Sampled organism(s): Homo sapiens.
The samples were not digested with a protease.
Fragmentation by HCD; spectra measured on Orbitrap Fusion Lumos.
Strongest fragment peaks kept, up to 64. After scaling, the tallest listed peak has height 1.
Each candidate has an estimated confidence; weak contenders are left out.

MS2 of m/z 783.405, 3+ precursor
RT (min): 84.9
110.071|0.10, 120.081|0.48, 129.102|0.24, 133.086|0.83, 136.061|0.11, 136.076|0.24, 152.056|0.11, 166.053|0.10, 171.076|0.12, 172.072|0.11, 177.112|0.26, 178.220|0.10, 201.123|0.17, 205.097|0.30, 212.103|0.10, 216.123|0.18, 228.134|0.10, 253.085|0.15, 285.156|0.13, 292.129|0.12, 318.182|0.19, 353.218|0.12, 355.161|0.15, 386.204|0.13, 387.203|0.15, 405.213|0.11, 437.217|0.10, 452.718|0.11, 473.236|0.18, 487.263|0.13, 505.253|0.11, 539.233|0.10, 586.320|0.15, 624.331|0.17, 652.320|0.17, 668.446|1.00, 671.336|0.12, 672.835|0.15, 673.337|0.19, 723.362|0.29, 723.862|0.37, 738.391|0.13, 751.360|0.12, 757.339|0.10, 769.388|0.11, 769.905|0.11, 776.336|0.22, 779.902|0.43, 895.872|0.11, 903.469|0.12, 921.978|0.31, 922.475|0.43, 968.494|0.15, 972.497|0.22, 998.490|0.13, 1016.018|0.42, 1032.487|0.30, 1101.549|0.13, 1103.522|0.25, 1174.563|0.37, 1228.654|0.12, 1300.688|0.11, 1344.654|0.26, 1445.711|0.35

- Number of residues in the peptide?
  Peptide length = 23 residues.

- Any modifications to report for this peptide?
  Yes; oxidation on M23.

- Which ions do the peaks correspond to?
  166.05 [y1]; 253.09 [y2]; 776.34 [y6]; 452.72 [y7²⁺]; 1032.49 [y9]; 1103.52 [y10]; 1174.56 [y11]; 1344.65 [y13]; 672.84 [y13²⁺]; 1445.71 [y14]; 723.36 [y14²⁺]; 779.90 [y15²⁺]; 921.98 [y18²⁺]; 972.50 [y19²⁺]; 1016.02 [y20²⁺]; 205.10 [b2]; 318.18 [b3]; 405.21 [b4]; 387.20 [b4-H2O]; 1228.65 [b13-NH3]; 172.07 [int. GN]; 201.12 [int. IS]; 228.13 [int. NL]; 285.16 [int. GNL]; 386.20 [int. TGNL]; 120.08 [Imm-F]; 136.08 [Imm-Y]; 673.34 [y13²⁺+i]; 723.86 [y14²⁺+i]; 922.48 [y18²⁺+i]

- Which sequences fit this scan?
  FGISTGNLITGLAAGAKTYKMSM[+15.9949] (good, 90%); alternatively FGISTGNLITGLAAGAKTYKM[+15.9949]SM (speculative, 10%)
Too few site-determining ions to place the modification firmly.

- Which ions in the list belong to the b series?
  b2, b3 and b4.